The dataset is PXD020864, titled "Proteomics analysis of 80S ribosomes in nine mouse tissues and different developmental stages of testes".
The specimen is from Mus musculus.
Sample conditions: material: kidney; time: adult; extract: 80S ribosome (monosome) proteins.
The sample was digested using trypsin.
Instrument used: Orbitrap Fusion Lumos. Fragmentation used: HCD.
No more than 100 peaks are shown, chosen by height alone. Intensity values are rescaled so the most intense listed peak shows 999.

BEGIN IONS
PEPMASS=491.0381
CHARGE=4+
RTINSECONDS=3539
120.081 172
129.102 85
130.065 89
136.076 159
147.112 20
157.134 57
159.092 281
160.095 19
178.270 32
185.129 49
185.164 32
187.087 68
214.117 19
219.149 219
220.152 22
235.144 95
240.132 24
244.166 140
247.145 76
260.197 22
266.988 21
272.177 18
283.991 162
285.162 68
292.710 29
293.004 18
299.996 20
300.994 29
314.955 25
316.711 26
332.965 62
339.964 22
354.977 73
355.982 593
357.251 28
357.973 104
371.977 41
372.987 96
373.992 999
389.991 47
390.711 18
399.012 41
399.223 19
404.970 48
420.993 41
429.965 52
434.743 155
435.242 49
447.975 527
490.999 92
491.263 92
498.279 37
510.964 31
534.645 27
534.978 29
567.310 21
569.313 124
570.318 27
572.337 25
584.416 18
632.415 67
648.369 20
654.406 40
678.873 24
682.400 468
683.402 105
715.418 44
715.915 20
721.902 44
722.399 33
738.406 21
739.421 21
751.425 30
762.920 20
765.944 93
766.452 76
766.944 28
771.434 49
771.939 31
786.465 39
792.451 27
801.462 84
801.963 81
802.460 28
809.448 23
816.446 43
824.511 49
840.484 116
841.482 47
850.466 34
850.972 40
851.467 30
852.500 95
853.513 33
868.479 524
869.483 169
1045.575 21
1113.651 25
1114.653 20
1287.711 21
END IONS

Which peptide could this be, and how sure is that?
FVIATSTKVDISDVKIPK
Posterior probability: 0.99

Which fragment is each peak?
120.081  F immonium
129.102  y1-H2O+
147.112  y1+
219.149  a2+
220.152  a2+ isotope
244.166  y2+
247.145  b2+
292.710  y5++
357.251  y3+
510.964  y14+++
534.645  y15+++
534.978  y15+++ isotope
572.337  y16+++
584.416  y5+
715.418  y13++
715.915  y13++ isotope
765.944  y14++
766.452  y14++ isotope
786.465  y7+
792.451  y15-H2O++
801.462  y15++
801.963  y15++ isotope
802.460  y15++ 2nd isotope
850.972  b16-NH3++
851.467  b16-NH3++ isotope
1113.651  y10+
1114.653  y10+ isotope

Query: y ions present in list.
y1, y2, y3, y5, y7, y10, y13, y14, y15 and y16.